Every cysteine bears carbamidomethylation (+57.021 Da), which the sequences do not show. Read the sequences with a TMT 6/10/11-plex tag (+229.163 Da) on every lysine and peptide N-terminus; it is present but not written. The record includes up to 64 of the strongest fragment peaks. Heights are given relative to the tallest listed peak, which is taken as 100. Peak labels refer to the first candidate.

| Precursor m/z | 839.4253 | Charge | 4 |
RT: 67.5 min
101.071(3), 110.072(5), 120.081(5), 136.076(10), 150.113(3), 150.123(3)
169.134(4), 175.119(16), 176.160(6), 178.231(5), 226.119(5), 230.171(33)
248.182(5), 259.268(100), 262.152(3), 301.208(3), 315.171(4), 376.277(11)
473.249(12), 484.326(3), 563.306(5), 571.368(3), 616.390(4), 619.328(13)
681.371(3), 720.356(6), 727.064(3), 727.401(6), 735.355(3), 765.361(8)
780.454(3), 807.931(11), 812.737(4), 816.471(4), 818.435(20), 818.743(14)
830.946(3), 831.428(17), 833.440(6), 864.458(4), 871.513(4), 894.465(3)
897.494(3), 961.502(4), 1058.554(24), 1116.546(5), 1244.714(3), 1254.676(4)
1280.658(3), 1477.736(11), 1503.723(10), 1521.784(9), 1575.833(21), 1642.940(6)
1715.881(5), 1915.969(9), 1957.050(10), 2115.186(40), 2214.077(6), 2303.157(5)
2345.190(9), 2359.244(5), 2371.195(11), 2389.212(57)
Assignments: 175.119 -> y1, 720.356 -> y6, 833.440 -> y7, 961.502 -> y8, 1058.554 -> y9, 1254.676 -> y11, 301.208 -> b1, 563.306 -> b3, 735.355 -> b5, 1575.833 -> b12, 619.328 -> y11-NH3 2+, 1715.881 -> b14-CH4SO, 101.071 -> Q immonium, 120.081 -> F immonium, 136.076 -> Y immonium, 230.171 -> whole tag
Assignment: AFDGDKGPNTGGM[Oxidation]GAYSPVPQISEETVR
Confidence in the match: fairly confident
Competing matches: none found
Mods: oxidation on M13
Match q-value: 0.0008
Taxon: Bacillus subtilis
Neutral mass: 3353.672 Da

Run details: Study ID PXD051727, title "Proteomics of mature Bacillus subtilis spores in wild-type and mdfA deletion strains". Sample source (organism): Bacillus subtilis PY79. The proteins had been digested by trypsin. Instrument used: Orbitrap Fusion.